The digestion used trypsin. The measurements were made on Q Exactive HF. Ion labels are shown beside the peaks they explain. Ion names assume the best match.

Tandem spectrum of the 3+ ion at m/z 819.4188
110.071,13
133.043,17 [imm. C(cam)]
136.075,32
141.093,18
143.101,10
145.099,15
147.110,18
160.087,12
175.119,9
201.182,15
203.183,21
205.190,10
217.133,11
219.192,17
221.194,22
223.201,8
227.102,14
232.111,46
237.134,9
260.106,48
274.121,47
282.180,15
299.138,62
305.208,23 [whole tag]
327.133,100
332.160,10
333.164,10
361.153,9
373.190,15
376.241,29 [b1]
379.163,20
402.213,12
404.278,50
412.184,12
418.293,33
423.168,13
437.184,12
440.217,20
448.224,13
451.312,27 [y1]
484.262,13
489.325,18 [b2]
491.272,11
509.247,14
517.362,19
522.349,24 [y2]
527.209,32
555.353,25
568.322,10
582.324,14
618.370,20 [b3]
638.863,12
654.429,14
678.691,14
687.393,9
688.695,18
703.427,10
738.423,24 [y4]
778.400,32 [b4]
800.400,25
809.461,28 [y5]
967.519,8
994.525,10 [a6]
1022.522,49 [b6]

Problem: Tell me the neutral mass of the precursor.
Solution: That works out to 2455.235 Da: (m/z − 1.00728) × 3.

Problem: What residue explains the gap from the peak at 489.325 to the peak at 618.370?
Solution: The gap comes to 129.045. The residue that fits is glutamate (E), residue mass 129.043.

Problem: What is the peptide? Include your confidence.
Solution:
#1 (+304.21)-AIEC(+57.02)PFPEGQDVASEAK(+304.21) | 0.99

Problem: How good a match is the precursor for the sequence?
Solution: The theoretical m/z is 819.4244, which gives an error of -6.9 ppm.